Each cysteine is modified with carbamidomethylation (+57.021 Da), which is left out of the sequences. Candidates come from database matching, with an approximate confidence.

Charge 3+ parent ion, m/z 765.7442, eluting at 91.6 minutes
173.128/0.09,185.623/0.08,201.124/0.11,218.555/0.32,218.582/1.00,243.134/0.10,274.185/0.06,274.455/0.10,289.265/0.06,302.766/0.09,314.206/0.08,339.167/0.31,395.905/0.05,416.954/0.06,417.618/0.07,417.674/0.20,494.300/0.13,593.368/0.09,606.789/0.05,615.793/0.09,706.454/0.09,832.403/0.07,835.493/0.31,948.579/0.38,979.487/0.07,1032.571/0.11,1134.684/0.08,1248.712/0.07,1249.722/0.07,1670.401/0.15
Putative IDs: {"QVQLDTNTFNSVIEIVSFLK": 0.90}
Formula: C104H167N25O33; Calculated monoisotopic mass: 2294.2158 Da; Precursor error: -2.2 ppm; Matched intensity: 34%; Bonds covered: 7 of 19; Observed mass: 2294.211 Da
Identified fragments: b3-NH3 339.167 | y4 494.300 | y5 593.368 | y6 706.454 | y7 835.493 | y8 948.579 | y10 1134.684 | y11 1248.712 | y11 iso1 1249.722

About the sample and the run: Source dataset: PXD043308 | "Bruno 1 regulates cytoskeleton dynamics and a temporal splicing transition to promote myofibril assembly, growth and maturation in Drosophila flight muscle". The sample material stems from Drosophila melanogaster. Recorded for this sample: material: flight muscle. The enzyme used for digestion was trypsin. The spectra come from Q Exactive HF, and fragmentation was by HCD.